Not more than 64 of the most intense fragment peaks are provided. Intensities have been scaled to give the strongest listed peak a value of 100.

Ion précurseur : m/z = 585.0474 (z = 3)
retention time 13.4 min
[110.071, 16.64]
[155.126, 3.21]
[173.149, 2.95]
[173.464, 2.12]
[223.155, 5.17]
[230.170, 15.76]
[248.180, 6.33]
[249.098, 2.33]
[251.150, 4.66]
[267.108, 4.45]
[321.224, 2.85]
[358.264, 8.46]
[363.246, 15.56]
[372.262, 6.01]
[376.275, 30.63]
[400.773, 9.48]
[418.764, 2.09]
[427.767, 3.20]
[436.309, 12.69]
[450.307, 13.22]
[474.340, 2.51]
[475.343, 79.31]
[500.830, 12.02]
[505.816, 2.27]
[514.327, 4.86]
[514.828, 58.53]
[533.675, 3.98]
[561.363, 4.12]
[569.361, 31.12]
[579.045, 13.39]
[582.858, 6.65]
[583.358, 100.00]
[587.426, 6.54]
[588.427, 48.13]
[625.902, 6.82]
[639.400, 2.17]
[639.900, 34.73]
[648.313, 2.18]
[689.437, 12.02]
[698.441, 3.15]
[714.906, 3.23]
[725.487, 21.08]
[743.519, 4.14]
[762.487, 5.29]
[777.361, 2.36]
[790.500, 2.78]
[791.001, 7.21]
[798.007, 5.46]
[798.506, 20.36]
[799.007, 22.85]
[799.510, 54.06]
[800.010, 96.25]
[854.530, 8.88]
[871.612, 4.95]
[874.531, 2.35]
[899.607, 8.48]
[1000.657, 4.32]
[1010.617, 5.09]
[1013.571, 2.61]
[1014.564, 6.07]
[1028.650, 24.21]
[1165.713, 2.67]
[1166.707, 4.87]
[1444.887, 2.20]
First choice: [TMT6plex]-K[TMT6plex]GVGVEHIVK[TMT6plex], confident
PTMs: a TMT 6/10/11-plex tag on the N-terminus, a TMT 6/10/11-plex tag on K1 and a TMT 6/10/11-plex tag on K10 | Elemental formula: C72[13C]12H144N17[15N]3O19 | Calculated mass: 1752.1230 Da | Mass error: -1.5 ppm | Backbone bonds with an ion: 8 of 9 | Species: Chaetomium thermophilum | Residues the ladder does not order: G2-V3
Peak identities:
376.275	y(1)
475.343	y(2)
588.427	y(3)
725.487	y(4)
363.246	y(4)^2
854.530	y(5)
427.767	y(5)^2
1010.617	y(7)
505.816	y(7)^2
1166.707	y(9)
587.426	b(1)
743.519	b(3)
372.262	b(3)^2
400.773	b(4)^2
899.607	b(5)
450.307	b(5)^2
1028.650	b(6)
514.828	b(6)^2
1165.713	b(7)
583.358	b(7)^2
639.900	b(8)^2
689.437	b(9)^2
358.264	y(1)-H2O
418.764	y(5)-H2O^2
871.612	a(5)
1000.657	a(6)
579.045	prec-H2O^3
223.155	int. HI-CO
249.098	int. EH-H2O
251.150	int. HI
267.108	int. EH
110.071	imm(H)
230.170	whole tag

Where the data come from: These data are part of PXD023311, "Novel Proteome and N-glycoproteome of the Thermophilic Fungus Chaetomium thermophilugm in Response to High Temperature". Biological source: Thermochaetoides thermophila. The sample: strain: CGMCC 3.17990; material: mycelium; medium: CCM medium; time: 3 days growth; temperature: 30, 50 and 55 °C mixed in one TMT set; fraction: 17. Proteolysis: trypsin. Fragmentation by HCD; spectra measured on Q Exactive Plus.